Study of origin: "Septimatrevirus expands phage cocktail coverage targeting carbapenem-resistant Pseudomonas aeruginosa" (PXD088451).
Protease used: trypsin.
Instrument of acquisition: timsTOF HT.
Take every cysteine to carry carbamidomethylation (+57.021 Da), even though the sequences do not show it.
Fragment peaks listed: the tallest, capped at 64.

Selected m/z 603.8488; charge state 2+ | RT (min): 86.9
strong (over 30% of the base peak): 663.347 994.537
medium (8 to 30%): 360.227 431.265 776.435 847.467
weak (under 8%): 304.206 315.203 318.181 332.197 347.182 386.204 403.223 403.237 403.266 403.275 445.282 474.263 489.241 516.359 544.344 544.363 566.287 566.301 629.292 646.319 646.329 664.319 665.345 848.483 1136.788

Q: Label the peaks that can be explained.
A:
ion	m/z
y(3)	403.223
y(4)	566.287
y(5)	663.347
y(6)	776.435
y(7)	847.467
y(8)	994.537
b(3)	360.227
b(4)	431.265
b(5)	544.344
y(3)-NH3	386.204
y(5)-NH3	646.319
a(4)	403.266
int VFA	318.181
int FAI	332.197

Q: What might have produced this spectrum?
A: IVFAIPYLDR 0.99